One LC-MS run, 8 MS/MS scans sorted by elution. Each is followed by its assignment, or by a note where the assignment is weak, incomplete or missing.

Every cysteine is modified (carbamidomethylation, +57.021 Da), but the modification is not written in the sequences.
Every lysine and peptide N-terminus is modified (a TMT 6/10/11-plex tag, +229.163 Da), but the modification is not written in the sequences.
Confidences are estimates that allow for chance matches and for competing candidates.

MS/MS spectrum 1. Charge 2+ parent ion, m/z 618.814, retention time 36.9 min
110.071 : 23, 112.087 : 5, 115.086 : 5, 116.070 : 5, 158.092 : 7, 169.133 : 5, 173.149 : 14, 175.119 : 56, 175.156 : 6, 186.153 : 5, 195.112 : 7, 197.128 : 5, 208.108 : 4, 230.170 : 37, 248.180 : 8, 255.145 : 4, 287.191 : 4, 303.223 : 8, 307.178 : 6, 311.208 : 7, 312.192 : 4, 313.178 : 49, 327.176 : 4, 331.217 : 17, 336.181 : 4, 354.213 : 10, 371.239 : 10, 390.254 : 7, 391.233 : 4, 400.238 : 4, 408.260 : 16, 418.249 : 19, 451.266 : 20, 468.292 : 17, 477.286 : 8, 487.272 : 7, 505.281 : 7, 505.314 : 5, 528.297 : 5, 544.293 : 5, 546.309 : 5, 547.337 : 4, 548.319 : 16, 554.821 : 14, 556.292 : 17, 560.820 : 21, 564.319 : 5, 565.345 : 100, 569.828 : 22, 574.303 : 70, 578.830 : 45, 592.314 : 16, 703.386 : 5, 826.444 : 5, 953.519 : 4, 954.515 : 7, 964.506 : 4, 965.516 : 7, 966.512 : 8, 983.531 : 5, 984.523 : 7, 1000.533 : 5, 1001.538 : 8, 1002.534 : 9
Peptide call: TSSS(+79.97)PPPVR, secure, 98%
Assigned peaks: 565.345 [y_5+] | 574.303 [b_4-H3PO4+] | 175.119 [y_1+] | 230.170 [intact tag] | 569.828 [precursor-H3PO4++] | 451.266 [y_4-NH3+] | 418.249 [b_2+] | 331.217 [b_1+] | 468.292 [y_4+] | 548.319 [y_5-NH3+] | 354.213 [y_3-NH3+] | 371.239 [y_3+] | 303.223 [a_1+] | 477.286 [a_3+] | 390.254 [a_2+] | 505.281 [b_3+] | 195.112 [PP internal] | 158.092 [y_1-NH3+] | 487.272 [b_3-H2O+] | 169.133 [PV-CO internal] | 112.087 [immonium R-NH3] | 197.128 [PV internal] | 391.233 [PPPV internal] | 400.238 [b_2-H2O+]

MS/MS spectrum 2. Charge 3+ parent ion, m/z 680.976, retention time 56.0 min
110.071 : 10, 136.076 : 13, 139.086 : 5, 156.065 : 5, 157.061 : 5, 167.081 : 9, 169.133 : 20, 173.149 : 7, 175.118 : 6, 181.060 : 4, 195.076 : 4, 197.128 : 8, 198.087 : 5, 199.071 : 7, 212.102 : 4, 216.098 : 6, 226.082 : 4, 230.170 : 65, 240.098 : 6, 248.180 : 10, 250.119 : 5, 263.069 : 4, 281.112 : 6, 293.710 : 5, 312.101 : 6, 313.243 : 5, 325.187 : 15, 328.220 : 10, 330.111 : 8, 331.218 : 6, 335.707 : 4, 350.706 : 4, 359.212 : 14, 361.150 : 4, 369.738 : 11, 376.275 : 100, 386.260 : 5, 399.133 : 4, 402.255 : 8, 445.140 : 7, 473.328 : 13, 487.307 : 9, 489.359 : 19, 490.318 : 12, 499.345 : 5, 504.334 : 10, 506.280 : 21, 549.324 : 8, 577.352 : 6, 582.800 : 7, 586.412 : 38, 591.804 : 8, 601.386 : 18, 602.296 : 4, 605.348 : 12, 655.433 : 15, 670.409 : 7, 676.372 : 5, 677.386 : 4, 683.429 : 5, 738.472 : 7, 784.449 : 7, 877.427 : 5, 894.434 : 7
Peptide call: EFVSSDES(+79.97)SSGENK picked at isotope +1, outside chance, 25% / EFVSSDESSS(+79.97)GENK picked at isotope +1, outside chance, 25% / EFVSSDESS(+79.97)SGENK picked at isotope +1, outside chance, 20% / EFVSS(+79.97)DESSSGENK picked at isotope +1, outside chance, 5% / another sequence or form, outside chance, 25%
The fragments leave the site open.
Assigned peaks, taking the likeliest candidate: 376.275 [y_1+] | 230.170 [intact tag] | 506.280 [b_2+] | 359.212 [b_1+] | 605.348 [b_3+] | 490.318 [y_2+] | 894.434 [b_6+] | 577.352 [a_3+] | 331.218 [a_1+]

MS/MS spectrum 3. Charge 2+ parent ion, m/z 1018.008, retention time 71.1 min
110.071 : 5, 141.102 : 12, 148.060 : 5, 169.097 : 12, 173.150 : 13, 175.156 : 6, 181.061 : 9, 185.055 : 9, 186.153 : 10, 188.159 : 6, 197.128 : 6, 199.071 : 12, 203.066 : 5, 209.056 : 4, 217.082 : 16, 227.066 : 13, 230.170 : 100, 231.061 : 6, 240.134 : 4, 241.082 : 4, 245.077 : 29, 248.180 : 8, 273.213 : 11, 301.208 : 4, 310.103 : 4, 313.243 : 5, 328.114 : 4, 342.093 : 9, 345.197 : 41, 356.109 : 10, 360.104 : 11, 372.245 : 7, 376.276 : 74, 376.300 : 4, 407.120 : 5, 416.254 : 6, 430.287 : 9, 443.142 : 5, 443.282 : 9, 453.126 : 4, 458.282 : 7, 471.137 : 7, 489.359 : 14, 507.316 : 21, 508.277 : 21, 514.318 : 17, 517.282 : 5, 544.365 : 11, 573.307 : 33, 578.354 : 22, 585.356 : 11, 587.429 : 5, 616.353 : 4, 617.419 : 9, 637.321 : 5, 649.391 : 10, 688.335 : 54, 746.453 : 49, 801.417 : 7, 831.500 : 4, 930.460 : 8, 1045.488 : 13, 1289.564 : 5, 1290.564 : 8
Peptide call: DLDDIEDEN(+0.98)EQLK, secure, 98%
Assigned peaks: 230.170 [intact tag] | 376.276 [y_1+] | 688.335 [b_4+] | 345.197 [b_1+] | 573.307 [b_3+] | 489.359 [y_2+] | 1045.488 [b_7+] | 360.104 [DEN(+0.98) internal] | 342.093 [DEN(+0.98)-H2O internal] | 430.287 [a_2+] | 617.419 [y_3+] | 930.460 [b_6+] | 458.282 [b_2+] | 801.417 [b_5+] | 1289.564 [b_9+]

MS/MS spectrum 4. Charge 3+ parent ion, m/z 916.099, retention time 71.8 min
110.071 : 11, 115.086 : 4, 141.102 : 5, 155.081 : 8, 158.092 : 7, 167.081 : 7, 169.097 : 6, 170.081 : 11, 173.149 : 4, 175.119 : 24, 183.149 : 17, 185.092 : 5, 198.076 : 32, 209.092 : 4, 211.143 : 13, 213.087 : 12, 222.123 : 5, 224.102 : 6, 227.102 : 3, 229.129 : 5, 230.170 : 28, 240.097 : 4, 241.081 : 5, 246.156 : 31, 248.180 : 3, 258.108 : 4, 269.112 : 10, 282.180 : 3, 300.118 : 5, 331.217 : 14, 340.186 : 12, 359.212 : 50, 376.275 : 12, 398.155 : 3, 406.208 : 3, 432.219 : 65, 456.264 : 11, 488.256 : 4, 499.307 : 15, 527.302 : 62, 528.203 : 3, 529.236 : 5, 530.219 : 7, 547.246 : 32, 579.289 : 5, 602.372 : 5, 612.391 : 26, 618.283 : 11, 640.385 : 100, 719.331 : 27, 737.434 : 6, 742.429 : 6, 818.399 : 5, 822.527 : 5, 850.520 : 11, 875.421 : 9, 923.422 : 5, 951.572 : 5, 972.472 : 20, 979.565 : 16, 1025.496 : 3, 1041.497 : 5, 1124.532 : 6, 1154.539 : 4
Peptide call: EPALPLEPDSGGNTSPGVT(+79.97)AN(+0.98)GEAR, probable, 90%
Assigned peaks: 640.385 [b_4+] | 432.219 [y_4+] | 527.302 [b_3+] | 359.212 [b_1+] | 547.246 [y_5+] | 246.156 [y_2+] | 230.170 [intact tag] | 612.391 [a_4+] | 175.119 [y_1+] | 183.149 [LP-CO internal] | 979.565 [b_7+] | 499.307 [a_3+] | 331.217 [a_1+] | 211.143 [LP internal] | 340.186 [PLE internal] | 213.087 [PD internal] | 618.283 [y_6+] | 456.264 [b_2+] | 850.520 [b_6+] | 155.081 [PG internal] | 167.081 [SP-H2O internal] | 530.219 [y_5-NH3+] | 158.092 [y_1-NH3+] | 737.434 [b_5+] | 169.097 [PA internal] | 822.527 [a_6+] | 529.236 [y_5-H2O+] | 185.092 [SP internal] | 1041.497 [y_11-H3PO4+] | 141.102 [PA-CO internal] | 951.572 [a_7+] | 229.129 [y_2-NH3+] | 300.118 [PDS internal] | 209.092 [EP-H2O internal] | 240.097 [GEA-H2O internal] | 258.108 [GEA internal] | 528.203 [PDSGGN internal] | 282.180 [PAL internal] | 227.102 [EP internal]

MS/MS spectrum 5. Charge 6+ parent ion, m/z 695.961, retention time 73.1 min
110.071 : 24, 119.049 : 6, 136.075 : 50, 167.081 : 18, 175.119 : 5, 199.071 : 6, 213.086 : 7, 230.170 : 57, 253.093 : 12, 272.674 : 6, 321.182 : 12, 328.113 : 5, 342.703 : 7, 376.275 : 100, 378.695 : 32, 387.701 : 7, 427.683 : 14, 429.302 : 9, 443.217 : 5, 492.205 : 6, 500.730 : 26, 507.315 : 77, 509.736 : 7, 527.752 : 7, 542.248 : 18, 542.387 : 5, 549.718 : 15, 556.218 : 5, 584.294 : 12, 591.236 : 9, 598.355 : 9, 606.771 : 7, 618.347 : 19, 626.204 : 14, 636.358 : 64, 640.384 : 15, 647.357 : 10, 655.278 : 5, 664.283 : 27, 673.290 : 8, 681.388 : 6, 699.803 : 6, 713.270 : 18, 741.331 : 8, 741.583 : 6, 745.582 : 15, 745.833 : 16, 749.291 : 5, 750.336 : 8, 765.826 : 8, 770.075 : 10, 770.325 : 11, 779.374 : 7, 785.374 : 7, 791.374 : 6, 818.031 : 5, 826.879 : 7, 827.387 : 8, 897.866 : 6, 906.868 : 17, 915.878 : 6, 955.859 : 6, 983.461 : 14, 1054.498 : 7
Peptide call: GRES(+79.97)DEDT(+79.97)EDAS(+79.97)ETDLAKHDEEDYVEMK, outside chance, 30% / GRES(+79.97)DEDT(+79.97)EDASETDLAKHDEEDY(+79.97)VEMK, outside chance, 30% / GRES(+79.97)DEDT(+79.97)EDASET(+79.97)DLAKHDEEDYVEMK, outside chance, 20% / another sequence or form, outside chance, 20%
The fragments leave the site open.
Assigned peaks, taking the likeliest candidate: 376.275 [y_1+] | 507.315 [y_2+] | 636.358 [y_3+] | 230.170 [intact tag] | 136.075 [immonium Y] | 378.695 [b_5-H3PO4++] | 500.730 [b_7-H3PO4++] | 110.071 [immonium H] | 618.347 [y_3-H2O+] | 713.270 [b_10-H3PO4++] | 549.718 [b_7++] | 427.683 [b_5++] | 253.093 [HD internal] | 321.182 [b_4-H3PO4++] | 591.236 [b_8-H3PO4++] | 429.302 [AK internal] | 492.205 [b_6++] | 681.388 [AKHD internal] | 542.387 [LAK internal] | 443.217 [b_6-H3PO4++]

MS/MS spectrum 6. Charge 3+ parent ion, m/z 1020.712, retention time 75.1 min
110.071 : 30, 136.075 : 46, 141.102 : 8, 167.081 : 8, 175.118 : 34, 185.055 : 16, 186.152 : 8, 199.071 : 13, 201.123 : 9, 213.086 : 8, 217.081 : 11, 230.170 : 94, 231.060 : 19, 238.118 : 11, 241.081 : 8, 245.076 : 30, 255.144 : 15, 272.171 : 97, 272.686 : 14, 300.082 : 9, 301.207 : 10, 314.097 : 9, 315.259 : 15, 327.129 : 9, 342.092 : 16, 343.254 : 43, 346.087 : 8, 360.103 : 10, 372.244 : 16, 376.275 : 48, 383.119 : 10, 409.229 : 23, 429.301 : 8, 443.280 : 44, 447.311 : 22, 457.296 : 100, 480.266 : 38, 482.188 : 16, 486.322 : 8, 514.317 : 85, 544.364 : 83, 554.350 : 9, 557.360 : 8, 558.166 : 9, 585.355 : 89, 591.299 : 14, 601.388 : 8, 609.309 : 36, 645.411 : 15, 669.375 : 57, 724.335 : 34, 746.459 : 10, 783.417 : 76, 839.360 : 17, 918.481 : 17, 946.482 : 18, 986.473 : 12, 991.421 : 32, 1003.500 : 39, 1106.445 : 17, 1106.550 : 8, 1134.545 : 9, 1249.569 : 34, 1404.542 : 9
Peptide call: INPDNYGMDLNS(+79.97)DDS(+79.97)T(+79.97)DDEAHPR, probable, 90%
Assigned peaks: 457.296 [b_2+] | 272.171 [y_2+] | 230.170 [intact tag] | 783.417 [b_5+] | 669.375 [b_4+] | 136.075 [immonium Y] | 343.254 [b_1+] | 1003.500 [b_7+] | 480.266 [y_4+] | 609.309 [y_5+] | 175.118 [y_1+] | 724.335 [y_6+] | 1249.569 [b_9+] | 245.076 [DE internal] | 110.071 [immonium H] | 409.229 [y_3+] | 231.060 [DD internal] | 946.482 [b_6+] | 918.481 [a_6+] | 839.360 [y_7+] | 342.092 [DDE-H2O internal] | 315.259 [a_1+] | 255.144 [y_2-NH3+] | 591.299 [y_5-H2O+] | 986.473 [b_7-NH3+] | 217.081 [DE-CO internal] | 360.103 [DDE internal] | 1134.545 [b_8+] | 327.129 [NPD internal] | 554.350 [b_3+] | 1106.550 [a_8+] | 213.086 [PD internal] | 429.301 [a_2+]

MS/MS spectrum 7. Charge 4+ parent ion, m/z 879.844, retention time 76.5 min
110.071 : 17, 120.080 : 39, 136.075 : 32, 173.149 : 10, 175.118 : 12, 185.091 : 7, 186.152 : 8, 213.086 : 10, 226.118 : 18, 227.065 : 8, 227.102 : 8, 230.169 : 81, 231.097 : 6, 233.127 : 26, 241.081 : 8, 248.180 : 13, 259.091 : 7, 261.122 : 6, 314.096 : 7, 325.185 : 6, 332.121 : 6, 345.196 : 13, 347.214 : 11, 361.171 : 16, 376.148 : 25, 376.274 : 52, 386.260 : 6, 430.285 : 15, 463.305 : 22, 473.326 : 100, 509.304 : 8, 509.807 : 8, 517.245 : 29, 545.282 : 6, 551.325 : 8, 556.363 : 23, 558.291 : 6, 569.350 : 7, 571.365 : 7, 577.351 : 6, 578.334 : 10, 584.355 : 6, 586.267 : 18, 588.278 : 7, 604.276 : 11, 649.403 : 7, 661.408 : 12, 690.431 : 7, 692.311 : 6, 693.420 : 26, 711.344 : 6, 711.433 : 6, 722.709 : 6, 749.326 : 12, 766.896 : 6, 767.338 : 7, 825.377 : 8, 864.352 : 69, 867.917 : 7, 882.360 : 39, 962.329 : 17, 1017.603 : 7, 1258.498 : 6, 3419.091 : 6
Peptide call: DGDSYDPYDFS(+79.97)DT(+79.97)EEEM(+15.99)PQVHT(+79.97)PK, outside chance, 35% / DGDSYDPY(+79.97)DFS(+79.97)DTEEEM(+15.99)PQVHT(+79.97)PK, outside chance, 20% / DGDSYDPY(+79.97)DFSDT(+79.97)EEEM(+15.99)PQVHT(+79.97)PK, outside chance, 15% / another sequence or form, outside chance, 30%
The fragments leave the site open.
Assigned peaks, taking the likeliest candidate: 473.326 [y_2+] | 230.169 [intact tag] | 864.352 [b_6-H2O+] | 376.274 [y_1+] | 882.360 [b_6+] | 120.080 [immonium F] | 136.075 [immonium Y] | 517.245 [b_3+] | 693.420 [y_4-H3PO4+] | 233.127 [PY-CO internal] | 376.148 [YDP internal] | 556.363 [y_3-H3PO4+] | 226.118 [PQ internal] | 586.267 [b_4-H2O+] | 110.071 [immonium H] | 345.196 [b_1+] | 749.326 [b_5-H2O+] | 604.276 [b_4+] | 347.214 [y_4-H3PO4++] | 213.086 [DP internal] | 509.304 [y_7-H3PO4++] | 509.807 [y_7-H3PO4++ iso1] | 825.377 [y_11++] | 241.081 [EE-H2O internal] | 185.091 [DP-CO internal] | 1017.603 [y_7-H3PO4+] | 259.091 [EE internal] | 767.338 [b_5+] | 261.122 [PY internal] | 325.185 [PQV internal] | 558.291 [y_7++] | 231.097 [EE-CO internal]

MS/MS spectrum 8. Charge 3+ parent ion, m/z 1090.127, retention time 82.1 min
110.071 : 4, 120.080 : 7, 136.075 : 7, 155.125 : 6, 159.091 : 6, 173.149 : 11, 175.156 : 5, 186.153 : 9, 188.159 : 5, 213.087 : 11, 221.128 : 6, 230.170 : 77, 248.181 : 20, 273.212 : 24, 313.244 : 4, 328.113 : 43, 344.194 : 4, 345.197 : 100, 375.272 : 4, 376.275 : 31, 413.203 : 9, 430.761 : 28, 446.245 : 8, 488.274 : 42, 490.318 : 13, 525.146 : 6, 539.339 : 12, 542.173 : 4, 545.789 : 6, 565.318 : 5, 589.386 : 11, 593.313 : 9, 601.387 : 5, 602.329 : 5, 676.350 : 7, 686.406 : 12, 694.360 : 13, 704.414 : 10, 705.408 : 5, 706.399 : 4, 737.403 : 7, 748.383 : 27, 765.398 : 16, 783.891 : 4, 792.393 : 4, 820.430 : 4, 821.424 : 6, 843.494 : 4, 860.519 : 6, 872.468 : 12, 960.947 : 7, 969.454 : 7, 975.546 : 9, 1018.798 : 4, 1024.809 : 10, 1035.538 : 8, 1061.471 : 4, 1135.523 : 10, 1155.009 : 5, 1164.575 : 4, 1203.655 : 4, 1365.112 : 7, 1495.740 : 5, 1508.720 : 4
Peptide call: N(+0.98)T(+79.97)FT(+79.97)AWSDEESDYEIDDRDVNK, favoured, 80% / another sequence or form, outside chance, 20%
Assigned peaks: 345.197 [b_1+] | 230.170 [intact tag] | 488.274 [y_6++] | 376.275 [y_1+] | 430.761 [y_5++] | 748.383 [y_10++] | 490.318 [y_2+] | 686.406 [y_4-H2O+] | 589.386 [y_3+] | 704.414 [y_4+] | 975.546 [y_6+] | 120.080 [immonium F] | 136.075 [immonium Y] | 969.454 [y_14-H2O++] | 545.789 [y_7++] | 159.091 [immonium W] | 860.519 [y_5+] | 602.329 [y_8++] | 344.194 [y_4-NH3++] | 843.494 [y_5-NH3+] | 1203.655 [y_8+]

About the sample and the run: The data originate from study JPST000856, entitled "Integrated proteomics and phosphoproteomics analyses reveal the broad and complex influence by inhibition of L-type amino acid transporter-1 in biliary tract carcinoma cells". Material from Homo sapiens was analysed. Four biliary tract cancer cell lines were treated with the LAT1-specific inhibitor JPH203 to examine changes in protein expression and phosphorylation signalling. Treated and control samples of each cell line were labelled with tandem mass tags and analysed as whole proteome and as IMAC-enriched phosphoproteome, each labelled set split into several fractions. Sample conditions: strain: KKU-055; material: biliary tract cancer cells; extract: IMAC phosphopeptide enrichment. The digestion used trypsin. The spectra were recorded on Q Exactive.